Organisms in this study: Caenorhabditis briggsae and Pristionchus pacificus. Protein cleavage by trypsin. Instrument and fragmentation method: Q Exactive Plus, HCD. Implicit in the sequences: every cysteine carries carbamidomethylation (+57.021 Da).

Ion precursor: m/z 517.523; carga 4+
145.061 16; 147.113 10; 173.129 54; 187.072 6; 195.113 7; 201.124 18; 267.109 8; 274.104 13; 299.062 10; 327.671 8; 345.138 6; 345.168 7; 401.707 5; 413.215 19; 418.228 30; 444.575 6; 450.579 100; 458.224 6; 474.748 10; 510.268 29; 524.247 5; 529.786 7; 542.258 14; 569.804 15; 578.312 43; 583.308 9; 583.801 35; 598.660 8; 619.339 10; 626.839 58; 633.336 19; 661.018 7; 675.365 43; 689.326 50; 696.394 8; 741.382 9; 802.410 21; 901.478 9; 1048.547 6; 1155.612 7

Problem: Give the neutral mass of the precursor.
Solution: Applying (m/z − 1.00728) × 4 yields 2066.063 Da.

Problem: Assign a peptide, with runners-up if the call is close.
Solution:
1. SGEALKPHQAFVIFEHEK, 99%

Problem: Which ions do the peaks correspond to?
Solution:
145.061: b2
147.113: y1
274.104: b3
345.138: b4
345.168: y5²⁺
401.707: y6²⁺
413.215: y3
458.224: b5
474.748: b9²⁺
510.268: b10²⁺
524.247: y4-H2O
542.258: y4
583.801: b11²⁺
598.660: y15³⁺
633.336: b12²⁺
689.326: y5
741.382: y12²⁺
802.410: y6
901.478: y7
1048.547: y8

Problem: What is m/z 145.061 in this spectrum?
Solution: Peak at m/z 145.061, assigned b2: the first 2 residues (SG), charge 1+.

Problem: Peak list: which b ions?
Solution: b2, b3, b4, b5, b9, b10, b11 and b12.

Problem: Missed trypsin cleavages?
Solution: Missed cleavages: none.

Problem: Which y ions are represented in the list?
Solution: y1, y3, y4, y5, y6, y7, y8, y12 and y15.